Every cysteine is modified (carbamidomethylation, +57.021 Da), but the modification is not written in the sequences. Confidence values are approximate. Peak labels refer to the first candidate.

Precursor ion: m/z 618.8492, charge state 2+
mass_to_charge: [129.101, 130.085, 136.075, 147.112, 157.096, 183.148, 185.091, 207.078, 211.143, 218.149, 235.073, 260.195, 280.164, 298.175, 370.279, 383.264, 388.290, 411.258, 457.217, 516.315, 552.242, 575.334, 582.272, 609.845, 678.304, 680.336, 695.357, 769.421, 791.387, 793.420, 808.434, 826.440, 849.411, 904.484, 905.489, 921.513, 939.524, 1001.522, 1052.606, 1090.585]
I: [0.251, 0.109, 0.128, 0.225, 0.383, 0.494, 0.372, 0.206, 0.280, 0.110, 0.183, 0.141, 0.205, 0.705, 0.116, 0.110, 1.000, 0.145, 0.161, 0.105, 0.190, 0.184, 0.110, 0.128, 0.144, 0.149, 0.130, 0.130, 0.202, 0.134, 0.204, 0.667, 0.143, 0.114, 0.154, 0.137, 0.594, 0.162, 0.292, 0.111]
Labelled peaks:
129.101: y(1)-H2O
130.085: y(1)-NH3
136.075: immonium Y
147.112: y(1)
157.096: a(2)
183.148: int. PI-CO
185.091: b(2)
211.143: int. PI
260.195: y(2)
280.164: b(3)-H2O
298.175: b(3)
370.279: y(3)-H2O
383.264: a(4)
388.290: y(3)
411.258: b(4)
552.242: int. LGYW(diox)
575.334: y(9)²⁺
609.845: p-H2O²⁺
769.421: y(5)
826.440: y(6)
849.411: b(7)
939.524: y(7)
1052.606: y(8)
1090.585: b(9)
Plausible peptides:
- SPILGYW(diox)KIK - 90%
PTMs: dioxidation on W7
Formula: C60H93N13O15
Mass error: -6.1 ppm
Share of listed intensity explained: 75%
Bonds covered: 8 of 9
Source protein: Glutathione S-transferase class-mu 26 kDa isozyme (P08515)
Taxon: Schistosoma japonicum
Precursor neutral mass: 1235.684 Da

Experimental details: The sample under study is from Mus musculus. The sample: material: neutrophils; treatment: fMLP; bait GST-Rac1-G15A; extract: GST-Rac1-G15A pull-down, high-pH reversed-phase fractions. Digest: trypsin. Instrument: Orbitrap Fusion Lumos; fragmentation: HCD.